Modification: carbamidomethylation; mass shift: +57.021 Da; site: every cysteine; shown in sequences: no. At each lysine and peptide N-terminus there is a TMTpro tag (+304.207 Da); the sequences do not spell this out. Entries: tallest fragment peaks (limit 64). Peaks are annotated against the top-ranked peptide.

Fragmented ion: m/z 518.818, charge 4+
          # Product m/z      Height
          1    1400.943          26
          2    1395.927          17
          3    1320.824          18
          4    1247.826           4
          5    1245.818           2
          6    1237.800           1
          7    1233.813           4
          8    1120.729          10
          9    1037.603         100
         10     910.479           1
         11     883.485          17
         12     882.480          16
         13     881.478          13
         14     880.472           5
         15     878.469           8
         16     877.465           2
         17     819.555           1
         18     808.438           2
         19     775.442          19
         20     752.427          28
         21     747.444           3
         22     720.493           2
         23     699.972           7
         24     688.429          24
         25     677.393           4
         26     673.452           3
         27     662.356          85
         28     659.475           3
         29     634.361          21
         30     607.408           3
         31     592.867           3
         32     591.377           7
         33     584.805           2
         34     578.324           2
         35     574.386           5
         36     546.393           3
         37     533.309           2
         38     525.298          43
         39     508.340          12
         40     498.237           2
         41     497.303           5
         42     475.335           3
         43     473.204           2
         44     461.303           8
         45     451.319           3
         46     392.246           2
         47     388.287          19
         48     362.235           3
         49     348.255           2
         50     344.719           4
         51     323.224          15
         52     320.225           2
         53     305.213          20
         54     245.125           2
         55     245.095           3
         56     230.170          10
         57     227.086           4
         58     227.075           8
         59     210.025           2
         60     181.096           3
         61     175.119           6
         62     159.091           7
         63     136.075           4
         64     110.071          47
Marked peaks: y1 (451.319) | y2 (508.340) | y4 (752.427) | y5^2 (592.867) | b1 (362.235) | b2 (525.298) | b3 (662.356) | b4 (775.442) | b6 (1320.824) | y3-CH4SO (591.377) | y4-CH4SO (688.429) | y5-CH4SO (1120.729) | y6-CH4SO (1233.813) | a2 (497.303) | a3 (634.361) | a4 (747.444) | PM(ox) internal (245.095) | LK internal (546.393) | LLK internal (659.475) | KPM(ox) internal (677.393) | imm. H (110.071) | imm. Y (136.075) | intact tag (305.213)
ID: GYHLLKPM(ox)GK 99%
PTMs: oxidation on M8; Matched intensity: 52%; Source protein: Synaptic vesicle membrane protein VAT-1 homolog (Vat1, Q3MIE4); Residues: 283-292; Measured neutral mass: 2071.243 Da

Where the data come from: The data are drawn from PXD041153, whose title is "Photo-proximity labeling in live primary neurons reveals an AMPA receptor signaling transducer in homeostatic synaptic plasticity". Organism: Rattus norvegicus. Antibody-directed photo-proximity biotinylation in live neurons, streptavidin enrichment, digestion, TMT labelling and fractionation; nanoLC C18 120 min gradient on Orbitrap Exploris 480 with FAIMS (-50/-57/-64 V), positive DDA, HCD. Conditions of this sample: material: primary neurons. Digestion protease: trypsin. Data were collected on Orbitrap Exploris 480. Where isotope peaks gave a fragment's charge, it was converted to its singly charged m/z.